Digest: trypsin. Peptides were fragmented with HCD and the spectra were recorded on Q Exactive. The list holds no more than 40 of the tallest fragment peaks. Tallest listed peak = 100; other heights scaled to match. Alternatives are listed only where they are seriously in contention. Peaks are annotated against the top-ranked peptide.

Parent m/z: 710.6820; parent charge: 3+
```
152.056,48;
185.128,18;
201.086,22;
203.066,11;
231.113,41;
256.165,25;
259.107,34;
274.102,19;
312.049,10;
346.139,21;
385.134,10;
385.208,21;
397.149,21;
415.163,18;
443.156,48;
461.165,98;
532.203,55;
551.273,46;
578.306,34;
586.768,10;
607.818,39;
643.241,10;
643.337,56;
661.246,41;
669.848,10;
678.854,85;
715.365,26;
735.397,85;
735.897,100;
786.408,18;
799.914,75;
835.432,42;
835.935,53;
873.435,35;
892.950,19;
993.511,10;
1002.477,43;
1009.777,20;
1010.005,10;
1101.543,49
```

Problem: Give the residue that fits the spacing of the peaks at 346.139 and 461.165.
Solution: The gap amounts to 115.026; the matching residue is aspartate (D) at residue mass 115.027.

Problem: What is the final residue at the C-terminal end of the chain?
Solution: Lysine, K.

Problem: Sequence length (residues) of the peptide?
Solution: Its length is 20 residues.

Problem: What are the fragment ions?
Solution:
* 735.897 = y14++ isotope
* 461.165 = b4
* 735.397 = y14++
* 678.854 = y13++
* 799.914 = y15++
* 643.337 = y12++
* 532.203 = b5
* 835.935 = y16++ isotope
* 1101.543 = y10
* 443.156 = b4-H2O
* 551.273 = y10++
* 1002.477 = y9
* 835.432 = y16++
* 231.113 = a2
* 661.246 = b6
* 607.818 = y11++
* 873.435 = y8
* 578.306 = y5
* 259.107 = b2
* 715.365 = y6
* 256.165 = int LAA
* 201.086 = int AE
* 385.208 = int AELA
* 346.139 = b3
* 274.102 = int SDA
* 892.950 = y17++
* 185.128 = int LA
* 786.408 = y7
* 203.066 = int SD
* 643.241 = b6-H2O
* 1010.005 = y19++
* 669.848 = y13-H2O++

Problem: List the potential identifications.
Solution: {"[-17.0265]-QFSDAELAAIVESAHSMGRK": 0.99}

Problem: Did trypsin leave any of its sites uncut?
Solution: 1, on the C-terminal side of R19.